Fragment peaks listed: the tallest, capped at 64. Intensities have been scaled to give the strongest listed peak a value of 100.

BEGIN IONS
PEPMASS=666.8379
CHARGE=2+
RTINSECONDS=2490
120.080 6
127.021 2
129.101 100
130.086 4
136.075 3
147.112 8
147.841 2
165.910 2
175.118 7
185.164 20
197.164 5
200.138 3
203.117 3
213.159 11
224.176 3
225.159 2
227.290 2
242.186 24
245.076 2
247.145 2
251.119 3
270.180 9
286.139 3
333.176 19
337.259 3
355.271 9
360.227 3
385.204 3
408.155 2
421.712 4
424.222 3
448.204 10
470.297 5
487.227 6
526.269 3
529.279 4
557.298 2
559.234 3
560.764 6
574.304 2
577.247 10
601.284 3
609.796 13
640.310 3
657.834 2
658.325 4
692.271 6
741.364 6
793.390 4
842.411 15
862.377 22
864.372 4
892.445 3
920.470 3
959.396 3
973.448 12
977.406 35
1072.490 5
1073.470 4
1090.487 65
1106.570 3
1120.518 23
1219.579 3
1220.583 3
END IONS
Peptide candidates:
1) IVFMTTNHVDR [99%]
PTMs: none
Monoisotopic mass: 1331.6656 Da
Explained intensity: 25%
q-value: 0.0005
Organism: Homo sapiens
Observed mass: 1331.661 Da
Stretches of unproven order: H8-D10
Assigned peaks:
| m/z | ion |
|---|---|
| 175.118 | y1 |
| 526.269 | y4 |
| 640.310 | y5 |
| 741.364 | y6 |
| 842.411 | y7 |
| 421.712 | y7²⁺ |
| 973.448 | y8 |
| 487.227 | y8²⁺ |
| 1120.518 | y9 |
| 560.764 | y9²⁺ |
| 1219.579 | y10 |
| 213.159 | b2 |
| 360.227 | b3 |
| 601.284 | y10-H2O²⁺ |
| 574.304 | b5-H2O |
| 185.164 | a2 |
| 657.834 | parent-H2O²⁺ |
| 658.325 | parent-NH3²⁺ |
| 120.080 | F immonium |
| 1220.583 | y10 13C |
Further peaks fit a co-eluting peptide: LKLDGLDEDGEK (2+), giving y1 147.112, b2 242.186, y3 333.176, b3 355.271, y4 448.204, b4 470.297, y5 577.247, y6 692.271, y8 862.377, y9 977.406, y10 1090.487

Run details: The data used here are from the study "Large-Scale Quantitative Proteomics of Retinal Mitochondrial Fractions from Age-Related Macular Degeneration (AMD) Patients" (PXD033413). organism=Homo sapiens. Recorded for this sample: material: retinal pigment epithelium, organelle-enriched fraction; clinical group: early AMD (Minnesota Grading System stage 2). The protease here was trypsin. Spectra were acquired on Orbitrap Fusion Lumos.